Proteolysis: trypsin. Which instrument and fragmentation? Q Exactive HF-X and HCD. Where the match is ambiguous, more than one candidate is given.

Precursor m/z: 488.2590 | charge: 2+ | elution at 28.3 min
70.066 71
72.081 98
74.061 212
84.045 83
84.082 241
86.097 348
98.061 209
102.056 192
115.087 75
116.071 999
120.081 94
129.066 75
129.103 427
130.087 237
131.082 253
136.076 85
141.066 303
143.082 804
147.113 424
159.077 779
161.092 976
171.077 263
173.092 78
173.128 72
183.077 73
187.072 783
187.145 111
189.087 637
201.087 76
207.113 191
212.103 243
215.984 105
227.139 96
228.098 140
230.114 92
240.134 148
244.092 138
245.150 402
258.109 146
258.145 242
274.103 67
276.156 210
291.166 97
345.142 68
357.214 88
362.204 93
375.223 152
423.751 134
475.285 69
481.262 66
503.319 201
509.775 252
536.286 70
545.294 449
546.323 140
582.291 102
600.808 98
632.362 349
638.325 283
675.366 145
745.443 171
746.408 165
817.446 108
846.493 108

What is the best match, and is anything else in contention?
{"ASAAEALASGK": "99%"}

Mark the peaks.
| m/z | ion |
|---|---|
| 147.113 | y1 |
| 291.166 | y3 |
| 362.204 | y4 |
| 475.285 | y5 |
| 546.323 | y6 |
| 675.366 | y7 |
| 746.408 | y8 |
| 817.446 | y9 |
| 159.077 | b2 |
| 230.114 | b3 |
| 129.103 | y1-H2O |
| 130.087 | y1-NH3 |
| 141.066 | b2-H2O |
| 212.103 | b3-H2O |
| 131.082 | a2 |
| 84.045 | immonium E-H2O |
| 84.082 | immonium K-NH3 |
| 86.097 | immonium L/I |
| 102.056 | immonium E |
Another precursor seems to contribute: STGEAGDTIEKVEK [z=3] - b2 189.087, y2 276.156, y3 375.223, y4 503.319, y5 632.362, y6 745.443, y7 846.493